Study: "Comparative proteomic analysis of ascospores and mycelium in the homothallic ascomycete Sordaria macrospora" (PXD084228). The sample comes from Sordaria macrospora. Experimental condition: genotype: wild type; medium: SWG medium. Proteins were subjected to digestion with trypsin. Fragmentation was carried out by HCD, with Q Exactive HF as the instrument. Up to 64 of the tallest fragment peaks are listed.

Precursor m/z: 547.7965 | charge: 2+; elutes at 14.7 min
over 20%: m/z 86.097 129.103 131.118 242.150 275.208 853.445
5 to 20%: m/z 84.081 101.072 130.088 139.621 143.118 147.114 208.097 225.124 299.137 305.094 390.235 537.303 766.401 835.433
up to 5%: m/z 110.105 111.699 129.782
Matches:
1) LQSTQFDKK [99%]
Mods: none
Theoretical neutral mass: 1093.5768 Da
Mass error: +1.5 ppm
From protein: Translationally-controlled tumor protein homolog (SMACR_08885, A0A8S9A393)
Position in protein: 74-82
Organism: Sordaria macrospora
Observed mass: 1093.578 Da
Stretches of unproven order: L1-Q2, S3-Q5
Peak assignments: 147.11 is y(1)+ | 275.21 is y(2)+ | 390.24 is y(3)+ | 537.30 is y(4)+ | 853.45 is y(7)+ | 242.15 is b(2)+ | 129.10 is y(1)-H2O+ | 130.09 is y(1)-NH3+ | 835.43 is y(7)-H2O+ | 225.12 is b(2)-NH3+ | 84.08 is immonium K-NH3 | 86.10 is immonium L/I | 101.07 is immonium Q